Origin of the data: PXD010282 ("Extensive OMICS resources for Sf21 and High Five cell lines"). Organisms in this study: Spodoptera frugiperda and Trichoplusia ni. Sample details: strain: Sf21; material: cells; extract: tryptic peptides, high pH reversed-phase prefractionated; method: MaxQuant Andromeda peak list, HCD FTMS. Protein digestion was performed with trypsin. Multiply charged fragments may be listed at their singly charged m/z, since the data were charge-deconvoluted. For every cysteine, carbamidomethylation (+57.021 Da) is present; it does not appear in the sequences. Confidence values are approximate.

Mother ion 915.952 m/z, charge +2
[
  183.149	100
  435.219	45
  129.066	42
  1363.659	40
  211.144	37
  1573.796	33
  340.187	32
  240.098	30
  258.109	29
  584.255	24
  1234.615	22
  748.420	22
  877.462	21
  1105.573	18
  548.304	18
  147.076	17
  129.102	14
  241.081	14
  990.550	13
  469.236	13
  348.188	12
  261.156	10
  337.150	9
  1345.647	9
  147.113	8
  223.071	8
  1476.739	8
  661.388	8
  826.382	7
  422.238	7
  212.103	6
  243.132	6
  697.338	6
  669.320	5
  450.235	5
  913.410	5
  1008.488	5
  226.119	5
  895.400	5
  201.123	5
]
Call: EQPIEEDIESLISSNK [moderate]; EQPLEEDIESLISSNK [very weak]
Leucine and isoleucine cannot be told apart here.
Fragment annotation (first sequence):
183.149	internal-PI-CO
435.219	y4
1363.659	y12
211.144	internal-PI
1573.796	y14
340.187	internal-PIE
240.098	b2-H2O
258.109	b2
584.255	internal-PIEED
1234.615	y11
748.420	y7
877.462	y8
1105.573	y10
548.304	y5
129.102	y1-H2O
241.081	b2-NH3
990.550	y9
348.188	y3
261.156	y2
337.150	b3-H2O
1345.647	y12-H2O
147.113	y1
1476.739	y13
661.388	y6
243.132	internal-IE
697.338	internal-PIEEDI
450.235	b4-H2O
226.119	internal-QP
201.123	internal-SL